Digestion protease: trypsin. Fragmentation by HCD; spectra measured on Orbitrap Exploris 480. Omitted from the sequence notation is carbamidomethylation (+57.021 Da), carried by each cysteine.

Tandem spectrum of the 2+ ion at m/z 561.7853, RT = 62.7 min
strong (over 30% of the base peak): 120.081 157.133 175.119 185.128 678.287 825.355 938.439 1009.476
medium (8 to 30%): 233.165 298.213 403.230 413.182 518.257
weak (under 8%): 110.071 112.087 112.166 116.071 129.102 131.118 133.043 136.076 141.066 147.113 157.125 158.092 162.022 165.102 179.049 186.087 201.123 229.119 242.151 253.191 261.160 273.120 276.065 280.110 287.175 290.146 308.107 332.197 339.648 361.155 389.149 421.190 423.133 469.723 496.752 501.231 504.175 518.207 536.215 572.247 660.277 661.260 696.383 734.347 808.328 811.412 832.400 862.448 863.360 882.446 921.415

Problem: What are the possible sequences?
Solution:
1. LALFCDIDR (confident, 99%)

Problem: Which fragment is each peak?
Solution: 112.087 [imm R-NH3], 120.081 [imm F], 133.043 [imm C(cam)], 157.133 [a2], 158.092 [y1-NH3], 175.119 [y1], 185.128 [b2], 201.123 [int. DI-CO], 229.119 [int. DI], 233.165 [int. LF-CO], 261.160 [int. LF], 273.120 [y2-NH3], 276.065 [int. CD], 280.110 [int. FC-CO], 290.146 [y2], 298.213 [b3], 308.107 [int. FC], 332.197 [int. ALF], 339.648 [y5++], 389.149 [int. CDI], 403.230 [y3], 413.182 [y6++], 421.190 [int. LFC], 423.133 [int. FCD], 469.723 [y7++], 501.231 [y4-NH3], 504.175 [int. CDID], 518.257 [y4], 536.215 [int. LFCD], 660.277 [y5-H2O], 661.260 [y5-NH3], 678.287 [y5], 808.328 [y6-NH3], 825.355 [y6], 921.415 [y7-NH3], 938.439 [y7], 1009.476 [y8]

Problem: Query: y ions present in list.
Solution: y1, y2, y3, y4, y5, y6, y7 and y8.

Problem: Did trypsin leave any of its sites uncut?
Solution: Count: 0.